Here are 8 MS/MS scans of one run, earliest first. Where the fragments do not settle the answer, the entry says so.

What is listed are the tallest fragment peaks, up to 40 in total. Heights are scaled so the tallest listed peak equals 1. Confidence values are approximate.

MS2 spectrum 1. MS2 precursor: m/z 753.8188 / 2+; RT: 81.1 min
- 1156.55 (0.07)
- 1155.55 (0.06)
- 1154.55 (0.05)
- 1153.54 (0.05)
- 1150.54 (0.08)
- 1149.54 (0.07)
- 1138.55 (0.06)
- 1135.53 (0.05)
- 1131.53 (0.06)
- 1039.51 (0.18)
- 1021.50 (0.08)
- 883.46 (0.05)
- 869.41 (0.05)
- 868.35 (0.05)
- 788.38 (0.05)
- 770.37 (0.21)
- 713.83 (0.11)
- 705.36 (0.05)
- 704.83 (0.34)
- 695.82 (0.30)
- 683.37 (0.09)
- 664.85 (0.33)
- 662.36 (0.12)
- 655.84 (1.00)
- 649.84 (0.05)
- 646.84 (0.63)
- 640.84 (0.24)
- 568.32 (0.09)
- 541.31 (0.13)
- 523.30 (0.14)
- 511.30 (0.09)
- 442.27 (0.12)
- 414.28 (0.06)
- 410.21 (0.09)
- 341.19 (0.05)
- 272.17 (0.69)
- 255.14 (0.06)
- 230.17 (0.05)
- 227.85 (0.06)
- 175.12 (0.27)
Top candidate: (+304.21)-HGS(+79.97)SDISS(+79.97)PR
Assignment confidence: fair
Close rivals: (+304.21)-HGSS(+79.97)DISS(+79.97)PR [speculative]
These differ only in where the modification sits.
From protein: BUD13 homolog (BUD13, Q9BRD0) | Precursor neutral mass: 1505.623 Da
Labelled peaks, assuming the first: 175.12 = y1; 255.14 = y2-NH3; 272.17 = y2; 341.19 = y3-H3PO4; 414.28 = a1; 442.27 = b1; 541.31 = y5-H3PO4; 568.32 = b3-H3PO4; 704.83 = precursor-H3PO4²⁺; 770.37 = b5-H3PO4; 868.35 = b5; 883.46 = b6-H3PO4

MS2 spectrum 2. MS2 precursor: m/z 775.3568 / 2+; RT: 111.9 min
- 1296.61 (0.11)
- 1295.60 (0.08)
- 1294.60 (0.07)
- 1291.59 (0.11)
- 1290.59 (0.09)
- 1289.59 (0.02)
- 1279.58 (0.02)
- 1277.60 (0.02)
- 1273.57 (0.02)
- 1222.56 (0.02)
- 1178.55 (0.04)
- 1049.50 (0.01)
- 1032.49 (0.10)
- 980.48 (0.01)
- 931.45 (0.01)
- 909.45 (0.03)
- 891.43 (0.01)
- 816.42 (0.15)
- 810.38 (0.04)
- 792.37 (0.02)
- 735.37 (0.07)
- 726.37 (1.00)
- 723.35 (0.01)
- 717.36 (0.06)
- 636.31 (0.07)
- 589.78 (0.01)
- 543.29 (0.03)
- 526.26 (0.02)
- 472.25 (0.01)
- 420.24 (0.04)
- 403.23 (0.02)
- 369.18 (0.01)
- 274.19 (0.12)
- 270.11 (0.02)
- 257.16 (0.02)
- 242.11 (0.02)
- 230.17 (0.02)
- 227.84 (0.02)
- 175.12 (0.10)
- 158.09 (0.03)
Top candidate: (+304.21)-DTDSSVAS(+79.97)EVR
Assignment confidence: firm
Monoisotopic mass: 1548.6993 Da | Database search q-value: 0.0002 | From protein: Lipolysis-stimulated lipoprotein receptor (LSR, Q86X29) | Precursor neutral mass: 1548.699 Da
Labelled peaks: 158.09 = y1-NH3; 175.12 = y1; 257.16 = y2-NH3; 274.19 = y2; 403.23 = y3; 420.24 = b1; 472.25 = y4-H3PO4; 543.29 = y5-H3PO4; 636.31 = b3; 723.35 = b4; 726.37 = precursor-H3PO4²⁺; 792.37 = b5-H2O; 810.38 = b5; 816.42 = y8-H3PO4; 891.43 = b6-H2O; 909.45 = b6; 931.45 = y9-H3PO4; 980.48 = b7; 1032.49 = y10-H3PO4; 1049.50 = b8-H3PO4; 1178.55 = b9-H3PO4

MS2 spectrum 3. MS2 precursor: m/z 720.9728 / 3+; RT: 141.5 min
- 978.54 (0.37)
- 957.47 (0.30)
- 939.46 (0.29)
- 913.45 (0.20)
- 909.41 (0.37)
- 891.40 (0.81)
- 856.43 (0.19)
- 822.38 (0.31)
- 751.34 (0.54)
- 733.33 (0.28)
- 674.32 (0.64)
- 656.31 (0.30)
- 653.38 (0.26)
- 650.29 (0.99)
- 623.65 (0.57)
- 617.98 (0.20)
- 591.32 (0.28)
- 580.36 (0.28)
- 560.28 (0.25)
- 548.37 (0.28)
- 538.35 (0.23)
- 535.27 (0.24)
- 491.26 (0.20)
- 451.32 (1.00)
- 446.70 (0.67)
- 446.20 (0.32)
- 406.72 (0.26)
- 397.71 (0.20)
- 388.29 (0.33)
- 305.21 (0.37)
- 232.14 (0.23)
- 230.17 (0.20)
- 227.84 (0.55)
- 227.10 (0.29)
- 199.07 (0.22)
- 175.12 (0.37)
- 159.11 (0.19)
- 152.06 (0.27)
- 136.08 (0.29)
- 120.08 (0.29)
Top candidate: (+304.21)-DDDTASVT(+79.97)SLNS(+79.97)SATGR
Assignment confidence: tentative
Close rivals: (+304.21)-DDDTASVTS(+79.97)LNS(+79.97)SATGR [speculative]; (+304.21)-DDDTAS(+79.97)VTSLNS(+79.97)SATGR [speculative]
These differ only in where the modification sits.
From protein: Transcription initiation factor TFIID subunit 1 (TAF1, P21675) | Precursor neutral mass: 2159.897 Da
Labelled peaks, assuming the first: 175.12 = y1; 232.14 = y2; 305.21 = intact tag; 491.26 = y5; 535.27 = b2; 560.28 = y6-H3PO4; 650.29 = b3; 674.32 = y7-H3PO4; 733.33 = b4-H2O; 751.34 = b4; 822.38 = b5; 891.40 = b6-H2O; 909.41 = b6

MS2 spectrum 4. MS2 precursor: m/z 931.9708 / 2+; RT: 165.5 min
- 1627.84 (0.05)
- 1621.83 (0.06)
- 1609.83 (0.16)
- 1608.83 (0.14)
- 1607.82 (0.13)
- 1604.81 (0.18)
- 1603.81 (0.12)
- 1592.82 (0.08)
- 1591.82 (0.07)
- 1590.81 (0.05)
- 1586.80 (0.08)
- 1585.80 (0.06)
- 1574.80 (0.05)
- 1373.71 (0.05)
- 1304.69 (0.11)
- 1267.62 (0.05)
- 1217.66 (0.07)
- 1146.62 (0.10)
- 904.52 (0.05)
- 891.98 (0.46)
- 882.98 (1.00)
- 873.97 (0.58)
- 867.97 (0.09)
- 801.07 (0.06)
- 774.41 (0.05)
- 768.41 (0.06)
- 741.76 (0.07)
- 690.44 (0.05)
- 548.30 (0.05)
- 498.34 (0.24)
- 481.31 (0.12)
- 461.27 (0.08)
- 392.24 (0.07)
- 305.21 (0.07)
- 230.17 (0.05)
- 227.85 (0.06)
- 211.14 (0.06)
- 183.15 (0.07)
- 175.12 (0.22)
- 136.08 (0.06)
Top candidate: (+304.21)-SS(+79.97)SAGGQGSYVPLLR
Assignment confidence: good
Monoisotopic mass: 1861.9260 Da | From protein: Lipolysis-stimulated lipoprotein receptor (LSR, Q86X29) | Precursor neutral mass: 1861.927 Da
Labelled peaks: 136.08 = immonium Y; 175.12 = y1; 183.15 = internal-PL-CO; 211.14 = internal-PL; 305.21 = intact tag; 392.24 = b1; 461.27 = b2-H3PO4; 481.31 = y4-NH3; 498.34 = y4; 548.30 = b3-H3PO4; 882.98 = precursor-H3PO4²⁺; 904.52 = y8; 1146.62 = y11; 1217.66 = y12; 1267.62 = b11-H3PO4; 1304.69 = y13; 1373.71 = y14-H3PO4

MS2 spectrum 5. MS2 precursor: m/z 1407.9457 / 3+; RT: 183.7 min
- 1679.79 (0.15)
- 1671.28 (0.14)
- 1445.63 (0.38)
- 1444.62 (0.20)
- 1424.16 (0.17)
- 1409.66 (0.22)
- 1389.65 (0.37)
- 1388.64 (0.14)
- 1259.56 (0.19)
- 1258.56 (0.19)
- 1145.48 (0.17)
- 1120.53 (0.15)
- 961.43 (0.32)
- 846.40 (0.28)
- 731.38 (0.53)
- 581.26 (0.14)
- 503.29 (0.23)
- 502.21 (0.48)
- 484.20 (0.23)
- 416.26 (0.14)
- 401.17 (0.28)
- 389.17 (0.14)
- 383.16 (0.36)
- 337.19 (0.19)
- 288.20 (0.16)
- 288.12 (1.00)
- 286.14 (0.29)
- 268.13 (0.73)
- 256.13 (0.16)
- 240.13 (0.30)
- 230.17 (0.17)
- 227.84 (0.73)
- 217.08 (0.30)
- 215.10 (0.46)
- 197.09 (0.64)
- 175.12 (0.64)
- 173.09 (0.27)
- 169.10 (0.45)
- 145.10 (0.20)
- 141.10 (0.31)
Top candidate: (+42.01)-ATADTPAPASSGLS(+79.97)PK(+304.21)EEGELEDGEIS(+79.97)DDDNNSQIR
Assignment confidence: fair
Close rivals: (+42.01)-ATADTPAPAS(+79.97)SGLSPK(+304.21)EEGELEDGEIS(+79.97)DDDNNSQIR [speculative]; (+42.01)-ATADTPAPASS(+79.97)GLSPK(+304.21)EEGELEDGEIS(+79.97)DDDNNSQIR [speculative]
These differ only in where the modification sits.
From protein: Zinc finger C3H1 domain-containing protein (ZFC3H1, O60293) | Precursor neutral mass: 4220.815 Da
Labelled peaks, assuming the first: 141.10 = internal-PA-CO; 145.10 = internal-TA-CO; 169.10 = internal-PA; 173.09 = internal-TA; 175.12 = y1; 197.09 = b2-H2O; 215.10 = b2; 217.08 = internal-DT; 240.13 = internal-APA; 256.13 = internal-PAS; 268.13 = b3-H2O; 286.14 = b3; 288.12 = internal-TAD; 288.20 = y2; 337.19 = internal-PAPA; 383.16 = b4-H2O; 389.17 = internal-TADT; 401.17 = b4; 416.26 = y3; 484.20 = b5-H2O; 502.21 = b5; 503.29 = y4; 581.26 = b6-H2O; 731.38 = y6; 846.40 = y7; 961.43 = y8; 1145.48 = y10-H3PO4; 1258.56 = y11-H3PO4; 1259.56 = y11-H3PO4 isotope; 1444.62 = y13-H3PO4

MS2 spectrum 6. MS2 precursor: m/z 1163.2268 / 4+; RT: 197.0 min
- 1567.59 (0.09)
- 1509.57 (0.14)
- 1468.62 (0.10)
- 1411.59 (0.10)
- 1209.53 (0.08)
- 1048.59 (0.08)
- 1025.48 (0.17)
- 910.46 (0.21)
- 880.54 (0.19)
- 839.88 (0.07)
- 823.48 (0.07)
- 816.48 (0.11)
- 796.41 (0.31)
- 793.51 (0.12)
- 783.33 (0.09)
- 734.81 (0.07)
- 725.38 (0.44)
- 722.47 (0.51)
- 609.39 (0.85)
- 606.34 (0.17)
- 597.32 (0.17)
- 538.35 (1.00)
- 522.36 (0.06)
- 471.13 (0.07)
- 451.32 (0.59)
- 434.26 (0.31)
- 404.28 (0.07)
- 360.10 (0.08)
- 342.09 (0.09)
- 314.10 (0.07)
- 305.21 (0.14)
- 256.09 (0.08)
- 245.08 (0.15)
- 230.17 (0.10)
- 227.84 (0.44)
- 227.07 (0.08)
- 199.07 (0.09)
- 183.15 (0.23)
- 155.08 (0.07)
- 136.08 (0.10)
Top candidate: (+304.21)-EYQANDS(+79.97)DSDGPILYTDDEDEDEDEDGS(+79.97)GESALASK(+304.21)
Assignment confidence: tentative
Close rivals: (+304.21)-EYQANDSDS(+79.97)DGPILYTDDEDEDEDEDGS(+79.97)GESALASK(+304.21) [speculative]; (+304.21)-EYQANDS(+79.97)DSDGPILYT(+79.97)DDEDEDEDEDGSGESALASK(+304.21) [speculative]; (+304.21)-EYQANDS(+79.97)DSDGPILY(+79.97)TDDEDEDEDEDGSGESALASK(+304.21) [speculative]
These differ only in where the modification sits.
Precursor neutral mass: 4648.878 Da
Labelled peaks, assuming the first: 136.08 = immonium Y; 155.08 = internal-GP; 227.07 = internal-DE-H2O; 245.08 = internal-DE; 305.21 = intact tag; 342.09 = internal-DDE-H2O; 360.10 = internal-DDE; 434.26 = b1; 451.32 = y1; 538.35 = y2; 597.32 = b2; 609.39 = y3; 722.47 = y4; 725.38 = b3; 793.51 = y5; 796.41 = b4; 880.54 = y6; 910.46 = b5; 1025.48 = b6; 1048.59 = y8-H2O; 1209.53 = b8-H3PO4; 1411.59 = b10-H3PO4; 1468.62 = b11-H3PO4; 1509.57 = b10

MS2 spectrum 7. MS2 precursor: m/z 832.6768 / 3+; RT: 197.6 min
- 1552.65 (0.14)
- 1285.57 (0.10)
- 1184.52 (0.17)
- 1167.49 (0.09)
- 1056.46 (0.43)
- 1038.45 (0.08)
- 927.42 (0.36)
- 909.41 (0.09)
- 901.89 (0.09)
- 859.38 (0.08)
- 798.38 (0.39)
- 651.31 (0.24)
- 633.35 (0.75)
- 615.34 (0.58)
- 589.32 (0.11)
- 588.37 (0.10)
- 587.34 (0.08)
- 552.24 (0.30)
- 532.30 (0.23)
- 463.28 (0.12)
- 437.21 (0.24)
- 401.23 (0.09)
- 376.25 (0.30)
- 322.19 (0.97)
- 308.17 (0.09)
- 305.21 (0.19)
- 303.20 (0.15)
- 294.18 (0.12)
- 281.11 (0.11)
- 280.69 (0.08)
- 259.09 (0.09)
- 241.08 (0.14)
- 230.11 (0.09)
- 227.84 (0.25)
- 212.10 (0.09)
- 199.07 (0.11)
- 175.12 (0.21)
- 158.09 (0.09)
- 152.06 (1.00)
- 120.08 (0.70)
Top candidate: (+304.21)-ASST(+79.97)PSS(+79.97)ETQEEFVDDFR
Assignment confidence: speculative
Close rivals: (+304.21)-ASST(+79.97)PS(+79.97)SETQEEFVDDFR [speculative]; (+304.21)-ASS(+79.97)TPSS(+79.97)ETQEEFVDDFR [speculative]; (+304.21)-ASS(+79.97)TPS(+79.97)SETQEEFVDDFR [speculative]
These differ only in where the modification sits.
From protein: CAP-Gly domain-containing linker protein 1 (CLIP1, P30622) | Precursor neutral mass: 2495.009 Da
Labelled peaks, assuming the first: 120.08 = immonium F; 158.09 = y1-NH3; 175.12 = y1; 212.10 = internal-TQ-H2O; 230.11 = internal-TQ; 241.08 = internal-EE-H2O; 259.09 = internal-EE; 305.21 = intact tag; 322.19 = y2; 376.25 = b1; 437.21 = y3; 463.28 = b2; 532.30 = b3-H2O; 552.24 = y4; 633.35 = b4-H3PO4; 651.31 = y5; 798.38 = y6; 909.41 = y7-H2O; 927.42 = y7; 1038.45 = y8-H2O; 1056.46 = y8; 1167.49 = y9-NH3; 1184.52 = y9; 1285.57 = y10

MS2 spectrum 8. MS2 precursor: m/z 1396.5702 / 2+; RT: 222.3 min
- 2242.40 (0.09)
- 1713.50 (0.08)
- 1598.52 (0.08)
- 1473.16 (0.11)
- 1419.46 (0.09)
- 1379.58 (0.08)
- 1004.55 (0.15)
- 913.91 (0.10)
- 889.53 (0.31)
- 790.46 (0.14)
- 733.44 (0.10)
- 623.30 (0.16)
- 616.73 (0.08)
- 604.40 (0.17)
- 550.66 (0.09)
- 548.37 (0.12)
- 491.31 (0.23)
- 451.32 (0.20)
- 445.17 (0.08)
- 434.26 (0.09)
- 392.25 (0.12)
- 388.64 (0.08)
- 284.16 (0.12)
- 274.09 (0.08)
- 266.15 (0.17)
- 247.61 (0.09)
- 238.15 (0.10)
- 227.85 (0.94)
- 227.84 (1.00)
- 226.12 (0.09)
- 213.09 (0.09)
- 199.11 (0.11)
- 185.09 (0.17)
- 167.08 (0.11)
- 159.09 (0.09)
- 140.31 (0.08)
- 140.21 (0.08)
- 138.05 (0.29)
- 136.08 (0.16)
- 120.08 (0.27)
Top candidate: (+304.21)-SVIEGVDEDS(+79.97)DIS(+79.97)DDEPSVYSA
Assignment confidence: fair
Precursor neutral mass: 2791.126 Da
Labelled peaks: 136.08 = immonium Y; 266.15 = internal-PSV-H2O; 284.16 = internal-PSV; 392.25 = b1; 491.31 = b2; 604.40 = b3; 623.30 = y6; 733.44 = b4; 790.46 = b5; 889.53 = b6; 1004.55 = b7

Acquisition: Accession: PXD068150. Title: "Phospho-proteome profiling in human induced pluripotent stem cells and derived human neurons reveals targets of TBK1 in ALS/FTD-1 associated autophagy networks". Sample source (organism): Homo sapiens. Experimental condition: method: TMTpro 18-plex, Orbitrap HCD MS2. The proteins were cleaved with trypsin. Fragmentation by HCD.